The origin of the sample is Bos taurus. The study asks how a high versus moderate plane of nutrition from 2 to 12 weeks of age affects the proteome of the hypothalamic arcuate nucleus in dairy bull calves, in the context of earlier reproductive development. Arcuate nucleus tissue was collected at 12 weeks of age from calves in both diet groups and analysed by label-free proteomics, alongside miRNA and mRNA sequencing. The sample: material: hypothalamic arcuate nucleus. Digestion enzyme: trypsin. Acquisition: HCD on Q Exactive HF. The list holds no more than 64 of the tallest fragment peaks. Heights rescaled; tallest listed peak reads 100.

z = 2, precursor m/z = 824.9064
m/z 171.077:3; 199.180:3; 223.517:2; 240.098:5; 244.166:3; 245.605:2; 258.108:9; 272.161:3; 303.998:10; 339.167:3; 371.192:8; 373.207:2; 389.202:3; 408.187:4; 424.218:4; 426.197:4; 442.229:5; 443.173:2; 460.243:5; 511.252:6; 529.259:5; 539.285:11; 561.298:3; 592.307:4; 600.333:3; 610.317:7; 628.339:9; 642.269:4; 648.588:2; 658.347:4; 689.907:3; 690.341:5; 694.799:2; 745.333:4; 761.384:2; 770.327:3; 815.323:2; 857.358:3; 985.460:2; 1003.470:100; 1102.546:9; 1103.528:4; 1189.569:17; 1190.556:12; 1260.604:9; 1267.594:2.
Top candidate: STSLASVPSEEAQQSK
Confidence: 90%
Mass error: +1.9 ppm | Share of listed intensity explained: 61% | Bond coverage: 6 of 15 | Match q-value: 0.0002 | From protein: Protein phosphatase 1 regulatory subunit 9A (PPP1R9A, A0A3Q1LTT3) | Neutral mass: 1647.798 Da | Order not shown by the fragments: S1-L4, P8-E10, A12-K16
Assignments: [(561.298, "y5"), (690.341, "y6"), (1003.470, "y9"), (1102.546, "y10"), (1189.569, "y11"), (1260.604, "y12"), (389.202, "b4"), (460.243, "b5"), (985.460, "y9-H2O"), (171.077, "b2-H2O"), (258.108, "b3-H2O"), (371.192, "b4-H2O"), (442.229, "b5-H2O"), (529.259, "b6-H2O"), (272.161, "int(SLA)"), (373.207, "int(TSLA)"), (642.269, "int(PSEEAQ)")]